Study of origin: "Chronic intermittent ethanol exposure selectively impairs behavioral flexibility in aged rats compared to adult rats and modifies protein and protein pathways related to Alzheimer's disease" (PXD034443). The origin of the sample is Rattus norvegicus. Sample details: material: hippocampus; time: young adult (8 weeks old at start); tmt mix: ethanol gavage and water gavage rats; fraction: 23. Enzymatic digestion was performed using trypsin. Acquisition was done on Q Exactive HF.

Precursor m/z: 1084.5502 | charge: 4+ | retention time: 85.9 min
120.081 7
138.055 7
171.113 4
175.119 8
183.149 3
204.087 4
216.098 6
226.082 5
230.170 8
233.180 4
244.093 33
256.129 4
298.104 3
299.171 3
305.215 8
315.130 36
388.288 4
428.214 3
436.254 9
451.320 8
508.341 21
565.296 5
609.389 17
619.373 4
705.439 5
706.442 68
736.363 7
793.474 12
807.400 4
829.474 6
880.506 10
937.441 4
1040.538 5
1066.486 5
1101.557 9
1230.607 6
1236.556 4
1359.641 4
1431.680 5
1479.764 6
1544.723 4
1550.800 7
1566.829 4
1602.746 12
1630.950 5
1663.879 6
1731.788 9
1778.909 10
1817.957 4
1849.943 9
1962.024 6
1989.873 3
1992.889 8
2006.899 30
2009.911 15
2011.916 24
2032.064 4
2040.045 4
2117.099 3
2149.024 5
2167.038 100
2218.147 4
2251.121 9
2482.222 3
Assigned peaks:
120.081 → immonium F
216.098 → a(2)
226.082 → b(2)-H2O
244.093 → b(2)
256.129 → TGP internal
298.104 → b(3)-NH3
305.215 → whole tag
315.130 → b(3)
428.214 → b(4)
451.320 → y(1)
508.341 → y(2)
609.389 → y(3)
706.442 → y(4)
793.474 → y(5)
829.474 → PDSPK[TMTpro] internal
880.506 → y(6)
1040.538 → y(7)
Top hit: NEAITGPLPDSPK[TMTpro]PMGIDHAIDALSSDFTC[Carbamidomethyl]SSPTGK[TMTpro]
Est. probability: 90%
PTMs: a TMTpro tag on K13, carbamidomethylation on C30 and a TMTpro tag on K36 | Monoisotopic mass: 4334.1696 Da | Error: +0.5 ppm | Intensity explained: 39% | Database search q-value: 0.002 | Taxon: Rattus norvegicus | Residues the ladder does not order: N1-E2, T5-T29